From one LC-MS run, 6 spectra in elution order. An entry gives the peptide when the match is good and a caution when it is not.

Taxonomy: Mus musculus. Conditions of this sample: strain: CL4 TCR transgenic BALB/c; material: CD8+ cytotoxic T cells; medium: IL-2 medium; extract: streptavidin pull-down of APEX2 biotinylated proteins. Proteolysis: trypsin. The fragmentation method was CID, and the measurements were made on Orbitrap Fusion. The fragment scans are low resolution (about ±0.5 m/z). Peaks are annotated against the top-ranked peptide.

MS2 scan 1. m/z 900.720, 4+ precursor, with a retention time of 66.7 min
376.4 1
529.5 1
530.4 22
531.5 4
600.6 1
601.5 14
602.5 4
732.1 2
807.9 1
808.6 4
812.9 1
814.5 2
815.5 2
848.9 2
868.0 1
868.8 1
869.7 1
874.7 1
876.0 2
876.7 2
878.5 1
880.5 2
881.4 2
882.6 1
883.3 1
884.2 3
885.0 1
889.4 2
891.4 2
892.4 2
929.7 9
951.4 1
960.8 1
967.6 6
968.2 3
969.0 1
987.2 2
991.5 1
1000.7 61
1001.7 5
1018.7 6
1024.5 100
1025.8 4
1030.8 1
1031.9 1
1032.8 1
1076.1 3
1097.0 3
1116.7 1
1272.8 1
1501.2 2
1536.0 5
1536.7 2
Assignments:
  530.4 y3
  601.5 y4
  967.6 b4
  848.9 b19^3
  1000.7 b23^3
  1536.0 b24^2
  1024.5 b24^3
  929.7 b12^2 or b21^3
  531.5 y3 isotope
  602.5 y4 isotope
Leading candidate: [+229.1629]-NHK[+229.1629]EEM[+15.9949]SQLTGQN[+0.9840]SGDVNVEINVAPGK[+229.1629] (prob. 0.40); [+229.1629]-N[+0.9840]HK[+229.1629]EEM[+15.9949]SQLTGQNSGDVNVEINVAPGK[+229.1629] (prob. 0.15); [+229.1629]-NHK[+229.1629]EEM[+15.9949]SQLTGQ[+0.9840]NSGDVNVEINVAPGK[+229.1629] (prob. 0.15); [+229.1629]-NHK[+229.1629]EEM[+15.9949]SQ[+0.9840]LTGQNSGDVNVEINVAPGK[+229.1629] (prob. 0.15); other (prob. 0.15)
Protein match: Keratin, type I cytoskeletal 9 (KRT9, P35527)

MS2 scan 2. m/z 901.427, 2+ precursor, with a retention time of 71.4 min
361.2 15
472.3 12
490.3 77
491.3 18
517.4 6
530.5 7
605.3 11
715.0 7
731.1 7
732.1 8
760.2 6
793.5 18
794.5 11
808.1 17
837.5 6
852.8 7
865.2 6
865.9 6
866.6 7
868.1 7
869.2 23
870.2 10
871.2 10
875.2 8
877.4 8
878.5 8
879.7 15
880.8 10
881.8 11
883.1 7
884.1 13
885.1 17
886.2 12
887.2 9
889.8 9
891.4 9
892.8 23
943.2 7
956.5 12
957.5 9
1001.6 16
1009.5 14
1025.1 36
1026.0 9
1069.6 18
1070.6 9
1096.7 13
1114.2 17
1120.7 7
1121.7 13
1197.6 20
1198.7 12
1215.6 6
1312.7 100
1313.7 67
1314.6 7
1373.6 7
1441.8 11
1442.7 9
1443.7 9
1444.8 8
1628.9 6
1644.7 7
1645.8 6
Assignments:
  361.2 y3
  490.3 y4
  605.3 y5
  1009.5 y8
  1443.7 y12
  517.4 b3
  793.5 b5
  956.5 b6
  1069.6 b7
  1197.6 b8
  1312.7 b9
  1441.8 b10
  472.3 y4-H2O
  1120.7 y9-H2O
  892.8 prec-H2O^2
  491.3 y4 isotope
  794.5 b5 isotope
  957.5 b6 isotope
  1070.6 b7 isotope
  1198.7 b8 isotope
  1313.7 b9 isotope
  1442.7 b10 isotope
  1444.8 y12 isotope
Leading candidate: [+229.1629]-EASFEYLQN[+0.9840]EGER (prob. 0.99)
Matched intensity: 54%
Bond coverage: 8 of 12
Residues whose order the peaks leave open: A2-S3, F4-E5, G11-R13

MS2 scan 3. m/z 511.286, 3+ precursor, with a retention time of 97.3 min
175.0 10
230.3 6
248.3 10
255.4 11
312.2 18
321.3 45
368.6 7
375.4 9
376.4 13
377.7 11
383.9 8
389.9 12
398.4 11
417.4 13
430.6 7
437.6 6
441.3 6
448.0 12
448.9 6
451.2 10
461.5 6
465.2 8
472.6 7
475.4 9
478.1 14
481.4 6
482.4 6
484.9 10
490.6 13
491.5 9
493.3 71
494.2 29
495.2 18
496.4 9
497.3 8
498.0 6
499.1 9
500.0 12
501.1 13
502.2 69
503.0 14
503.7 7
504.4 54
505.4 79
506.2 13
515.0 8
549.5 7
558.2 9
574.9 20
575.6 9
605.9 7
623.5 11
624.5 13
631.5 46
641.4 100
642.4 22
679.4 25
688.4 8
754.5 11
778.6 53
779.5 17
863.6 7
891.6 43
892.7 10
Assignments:
  417.4 y3
  504.4 y4
  641.4 y5
  321.3 y5^2
  754.5 y6
  377.7 y6^2
  631.5 b4
  778.6 b5
  389.9 b5^2
  891.6 b6
  515.0 b7^2
  679.4 b10^2
  549.5 b8-H2O^2
  605.9 b9-H2O^2
  505.4 prec-H2O^3
  642.4 y5 isotope
  779.5 b5 isotope
  892.7 b6 isotope
Leading candidate: [+229.1629]-SISNFLHSLER (prob. 0.99)
Matched intensity: 49%
Bond coverage: 6 of 10
Protein match: Acetyl-CoA carboxylase 1 (Acaca, Q5SWU9)
Residues whose order the peaks leave open: S1-N4, L9-E10

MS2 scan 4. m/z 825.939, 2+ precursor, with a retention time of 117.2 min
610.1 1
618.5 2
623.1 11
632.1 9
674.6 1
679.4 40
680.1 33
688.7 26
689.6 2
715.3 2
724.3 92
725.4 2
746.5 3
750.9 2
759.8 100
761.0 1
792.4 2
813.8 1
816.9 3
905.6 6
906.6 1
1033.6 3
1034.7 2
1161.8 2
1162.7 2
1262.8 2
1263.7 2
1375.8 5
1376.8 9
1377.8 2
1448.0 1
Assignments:
  746.5 y7
  905.6 b5
  1033.6 b6
  1263.7 b8
  1376.8 b9
  816.9 prec-H2O^2
  906.6 b5 isotope
  1034.7 b6 isotope
  1377.8 b9 isotope
Leading candidate: [+229.1629]-YVNWIQQ[+0.9840]TIAAN (prob. 0.70); [+229.1629]-YVNWIQ[+0.9840]QTIAAN (prob. 0.10); [+229.1629]-YVNWIQQTIAAN[+0.9840] (prob. 0.10); other (prob. 0.10)

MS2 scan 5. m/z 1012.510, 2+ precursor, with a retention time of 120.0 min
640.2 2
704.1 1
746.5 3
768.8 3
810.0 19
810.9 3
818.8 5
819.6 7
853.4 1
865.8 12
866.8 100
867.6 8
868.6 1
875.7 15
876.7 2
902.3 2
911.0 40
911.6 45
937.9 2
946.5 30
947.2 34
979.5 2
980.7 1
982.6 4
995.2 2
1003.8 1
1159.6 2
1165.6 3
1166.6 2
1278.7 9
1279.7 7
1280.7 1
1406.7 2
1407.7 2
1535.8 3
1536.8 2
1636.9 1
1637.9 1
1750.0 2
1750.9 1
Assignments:
  746.5 y7
  1159.6 y10
  979.5 b6
  1165.6 b7
  1278.7 b8
  1636.9 b11
  1750.0 b12
  980.7 b6 isotope
  1166.6 b7 isotope
  1279.7 b8 isotope
  1637.9 b11 isotope
  1750.9 b12 isotope
Leading candidate: [+229.1629]-VC[+57.0215]NYVNWIQ[+0.9840]QTIAAN (prob. 0.40); [+229.1629]-VC[+57.0215]NYVNWIQQ[+0.9840]TIAAN (prob. 0.35); [+229.1629]-VC[+57.0215]NYVN[+0.9840]WIQQTIAAN (prob. 0.10); other (prob. 0.15)
Protein match: Trypsin (P00761)

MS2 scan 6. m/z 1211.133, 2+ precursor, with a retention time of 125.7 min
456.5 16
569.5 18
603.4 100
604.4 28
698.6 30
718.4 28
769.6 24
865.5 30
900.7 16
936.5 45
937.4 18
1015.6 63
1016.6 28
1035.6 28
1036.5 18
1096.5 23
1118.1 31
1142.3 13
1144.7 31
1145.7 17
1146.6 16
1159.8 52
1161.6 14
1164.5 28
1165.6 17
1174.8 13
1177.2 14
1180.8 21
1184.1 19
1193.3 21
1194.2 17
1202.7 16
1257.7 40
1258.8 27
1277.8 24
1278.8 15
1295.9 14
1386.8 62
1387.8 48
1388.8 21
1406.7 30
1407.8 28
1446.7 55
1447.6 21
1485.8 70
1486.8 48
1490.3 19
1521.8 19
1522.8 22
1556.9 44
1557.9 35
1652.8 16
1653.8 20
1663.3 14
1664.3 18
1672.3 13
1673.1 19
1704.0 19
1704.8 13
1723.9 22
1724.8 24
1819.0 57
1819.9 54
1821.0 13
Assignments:
  603.4 y5
  718.4 y6
  865.5 y7
  936.5 y8
  1035.6 y9
  1164.5 y10
  1277.8 y11
  1406.7 y12
  1521.8 y13
  1652.8 y14
  1723.9 y15
  569.5 b3
  698.6 b4
  769.6 b5
  900.7 b6
  1015.6 b7
  1144.7 b8
  1257.7 b9
  1386.8 b10
  1485.8 b11
  1556.9 b12
  1704.0 b13
  1819.0 b14
  604.4 y5 isotope
  937.4 y8 isotope
  1016.6 b7 isotope
  1036.5 y9 isotope
  1145.7 b8 isotope
  1165.6 y10 isotope
  1258.8 b9 isotope
  1278.8 y11 isotope
  1387.8 b10 isotope
  1407.8 y12 isotope
  1486.8 b11 isotope
  1522.8 y13 isotope
  1557.9 b12 isotope
  1704.8 b13 isotope
  1724.8 y15 isotope
  1819.9 b14 isotope
Leading candidate: [+229.1629]-LLLEAMDELEVAFN[+0.9840]NTNVR (prob. 0.95)
Matched intensity: 72%
Bond coverage: 12 of 18
Protein match: Acetyl-CoA carboxylase 1 (Acaca, Q5SWU9)
Residues whose order the peaks leave open: L1-L3, N15-R19